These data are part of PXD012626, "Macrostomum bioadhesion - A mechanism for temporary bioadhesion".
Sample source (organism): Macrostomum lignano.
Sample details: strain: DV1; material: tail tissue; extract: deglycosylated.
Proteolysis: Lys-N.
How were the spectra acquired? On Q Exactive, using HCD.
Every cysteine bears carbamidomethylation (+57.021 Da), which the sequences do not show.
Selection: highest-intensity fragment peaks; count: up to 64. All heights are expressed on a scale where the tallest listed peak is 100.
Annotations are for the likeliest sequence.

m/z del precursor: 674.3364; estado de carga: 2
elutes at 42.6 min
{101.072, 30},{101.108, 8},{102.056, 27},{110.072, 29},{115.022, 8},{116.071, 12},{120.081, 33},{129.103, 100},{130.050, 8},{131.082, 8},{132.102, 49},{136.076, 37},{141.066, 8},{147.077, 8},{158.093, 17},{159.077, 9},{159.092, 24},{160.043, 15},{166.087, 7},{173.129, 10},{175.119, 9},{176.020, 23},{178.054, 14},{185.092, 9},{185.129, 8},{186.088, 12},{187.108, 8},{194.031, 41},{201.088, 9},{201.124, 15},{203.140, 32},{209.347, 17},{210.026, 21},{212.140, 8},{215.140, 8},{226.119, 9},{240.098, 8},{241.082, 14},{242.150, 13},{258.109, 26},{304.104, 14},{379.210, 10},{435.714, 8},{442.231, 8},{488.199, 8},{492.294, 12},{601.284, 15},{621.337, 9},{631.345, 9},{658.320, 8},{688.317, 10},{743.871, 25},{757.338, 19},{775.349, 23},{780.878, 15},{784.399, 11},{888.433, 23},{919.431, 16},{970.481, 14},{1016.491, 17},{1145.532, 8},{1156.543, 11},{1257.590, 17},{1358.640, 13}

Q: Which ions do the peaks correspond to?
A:
ion	m/z
y1	132.102
y2	203.140
b4	488.199
b5	601.284
b6	688.317
b7	775.349
b8	888.433
b9	1016.491
b10	1145.532
y2-H2O	185.129
y4-H2O	442.231
b2-H2O	226.119
b7-H2O	757.338
b8-H2O²⁺	435.714
a1	101.108
immonium Q	101.072
immonium E	102.056

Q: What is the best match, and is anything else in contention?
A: KDEDLSSLQEAL [firm, 99%]

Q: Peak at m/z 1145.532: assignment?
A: The signal at m/z 1145.532 corresponds to b10, namely the first 10 residues (KDEDLSSLQE), charge 1+.

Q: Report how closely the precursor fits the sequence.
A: The theoretical value, m/z 674.3355, yields a relative error of +1.3 ppm.

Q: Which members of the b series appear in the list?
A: b4, b5, b6, b7, b8, b9 and b10.